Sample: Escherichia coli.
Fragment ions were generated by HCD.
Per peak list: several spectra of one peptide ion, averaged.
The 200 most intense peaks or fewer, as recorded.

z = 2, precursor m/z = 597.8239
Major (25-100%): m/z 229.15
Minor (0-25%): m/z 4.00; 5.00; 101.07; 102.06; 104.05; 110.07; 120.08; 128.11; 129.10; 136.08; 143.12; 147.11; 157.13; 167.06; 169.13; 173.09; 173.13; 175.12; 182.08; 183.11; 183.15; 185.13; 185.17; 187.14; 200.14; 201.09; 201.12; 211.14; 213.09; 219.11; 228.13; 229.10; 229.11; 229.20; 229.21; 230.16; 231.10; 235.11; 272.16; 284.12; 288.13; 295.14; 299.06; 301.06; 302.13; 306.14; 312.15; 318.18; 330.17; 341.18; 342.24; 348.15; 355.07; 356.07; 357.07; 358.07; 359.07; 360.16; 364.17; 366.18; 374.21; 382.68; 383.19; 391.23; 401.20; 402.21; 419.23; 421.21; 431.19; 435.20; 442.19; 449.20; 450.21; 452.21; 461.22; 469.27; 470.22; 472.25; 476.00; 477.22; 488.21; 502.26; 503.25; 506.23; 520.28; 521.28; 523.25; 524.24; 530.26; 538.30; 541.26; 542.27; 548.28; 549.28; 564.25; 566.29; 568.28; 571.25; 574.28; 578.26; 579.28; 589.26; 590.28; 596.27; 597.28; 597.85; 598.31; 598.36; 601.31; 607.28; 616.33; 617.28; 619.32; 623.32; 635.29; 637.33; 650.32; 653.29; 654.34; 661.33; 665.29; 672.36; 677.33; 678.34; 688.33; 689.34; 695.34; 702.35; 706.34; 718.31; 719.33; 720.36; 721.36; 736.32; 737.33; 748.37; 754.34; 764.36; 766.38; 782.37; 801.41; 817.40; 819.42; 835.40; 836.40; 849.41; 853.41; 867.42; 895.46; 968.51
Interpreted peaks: 229.15 (y_2), 230.16 (y_2 iso1), 120.08 (imm(F)), 302.13 (int(TEA)), 201.12 (b_2), 401.20 (b_4), 173.13 (a_2), 449.20 (int(TEAF)), 342.24 (y_3), 183.11 (b_2-18), 548.28 (b_5), 835.40 (b_8-18), 764.36 (b_7-18), 419.23 (int(FSAL)), 312.15 (b_3-18), 288.13 (int(FSA-18)), 306.14 (int(FSA)), 348.15 (int(EAF)), 853.41 (b_8), 530.26 (b_5-18), 366.18 (int(AFF)), 330.17 (b_3), 383.19 (b_4-18), 201.09 (int(EA)), 520.28 (a_5), 213.09 (int(TE-18)), 231.10 (int(TE)), 211.14 (y_2-18), 272.16 (int(SAL)), 695.34 (b_6), 219.11 (int(AF)), 677.33 (b_6-18), 295.14 (int(FF)), 284.12 (int(TEA-18)), 782.37 (b_7), 836.40 (b_8-18 iso1), 102.06 (imm(E)), 235.11 (int(FS)), 450.21 (int(TEAF) iso1), 549.28 (b_5 iso1), 173.09 (int(EA-28)), 157.13 (int(AL-28)), 185.13 (int(AL)), 678.34 (b_6-18 iso1), 402.21 (b_4 iso1)
Hits: {"VTEAFFSALPL": "99%"}
Mods: none | Chemical formula: C58H87N11O16 | Matched intensity: 66%